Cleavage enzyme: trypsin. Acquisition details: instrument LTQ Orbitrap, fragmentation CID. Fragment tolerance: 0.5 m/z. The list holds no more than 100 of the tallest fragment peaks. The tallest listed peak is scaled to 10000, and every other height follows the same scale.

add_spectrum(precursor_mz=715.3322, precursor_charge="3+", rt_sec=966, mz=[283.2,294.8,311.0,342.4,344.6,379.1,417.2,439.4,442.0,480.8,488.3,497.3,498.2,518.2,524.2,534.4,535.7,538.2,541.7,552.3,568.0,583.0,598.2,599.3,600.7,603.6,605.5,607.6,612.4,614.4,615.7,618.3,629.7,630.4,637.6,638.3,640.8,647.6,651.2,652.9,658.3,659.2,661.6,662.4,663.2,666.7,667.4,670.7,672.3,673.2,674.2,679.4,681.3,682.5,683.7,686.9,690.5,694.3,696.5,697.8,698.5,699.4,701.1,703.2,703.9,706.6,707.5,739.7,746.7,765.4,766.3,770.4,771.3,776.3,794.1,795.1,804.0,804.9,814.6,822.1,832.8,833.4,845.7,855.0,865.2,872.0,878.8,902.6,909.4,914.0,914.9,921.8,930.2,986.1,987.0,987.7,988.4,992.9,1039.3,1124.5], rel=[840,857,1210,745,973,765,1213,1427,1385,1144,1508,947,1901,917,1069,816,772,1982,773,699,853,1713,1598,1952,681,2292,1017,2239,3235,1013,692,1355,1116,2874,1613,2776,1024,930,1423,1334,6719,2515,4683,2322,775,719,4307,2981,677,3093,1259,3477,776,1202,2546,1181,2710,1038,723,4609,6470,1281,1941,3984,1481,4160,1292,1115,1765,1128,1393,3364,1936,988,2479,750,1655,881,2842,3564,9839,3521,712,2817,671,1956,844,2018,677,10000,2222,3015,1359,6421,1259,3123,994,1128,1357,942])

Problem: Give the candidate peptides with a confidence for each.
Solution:
- VAM[Oxidation]YGDRPVAM[Oxidation]VGC[Carbamidomethyl]STNQR [99%]

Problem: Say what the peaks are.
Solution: 417.2 -> y3 | 518.2 -> y4 | 538.2 -> b5 | 612.4 -> b11(2+) | 681.3 -> b13-H2O(2+) | 690.5 -> b13(2+) | 765.4 -> y6 | 770.4 -> b14(2+) | 804.0 -> y14(2+) | 822.1 -> y7 | 832.8 -> y15(2+) | 914.0 -> y16(2+) | 921.8 -> b17(2+) | 987.7 -> y17(2+)

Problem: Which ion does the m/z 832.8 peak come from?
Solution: That's y15(2+) at m/z 832.8, in other words the last 15 residues (GDRPVAMVGCSTNQR), charge 2+.